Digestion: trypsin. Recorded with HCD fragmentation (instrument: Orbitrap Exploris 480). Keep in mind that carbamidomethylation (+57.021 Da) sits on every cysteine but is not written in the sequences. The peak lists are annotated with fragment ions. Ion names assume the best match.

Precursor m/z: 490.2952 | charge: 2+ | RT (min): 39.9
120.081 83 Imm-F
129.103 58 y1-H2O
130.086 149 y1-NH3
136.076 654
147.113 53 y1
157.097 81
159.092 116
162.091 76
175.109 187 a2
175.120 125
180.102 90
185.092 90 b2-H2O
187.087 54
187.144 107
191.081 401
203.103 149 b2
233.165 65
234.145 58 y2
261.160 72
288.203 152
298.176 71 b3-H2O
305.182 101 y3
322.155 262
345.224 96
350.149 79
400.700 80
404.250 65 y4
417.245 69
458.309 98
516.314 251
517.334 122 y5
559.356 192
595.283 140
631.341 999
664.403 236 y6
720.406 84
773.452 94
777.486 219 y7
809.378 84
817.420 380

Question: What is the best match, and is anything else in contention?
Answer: TTLFLVASK, probability 99%

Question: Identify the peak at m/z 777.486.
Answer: What appears at m/z 777.486 is y7, namely the last 7 residues (LFLVASK), charge 1+.

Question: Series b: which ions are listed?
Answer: b2.

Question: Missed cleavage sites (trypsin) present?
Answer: No.

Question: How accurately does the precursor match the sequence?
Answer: By calculation the m/z is 490.2948, which means an error of +0.9 ppm.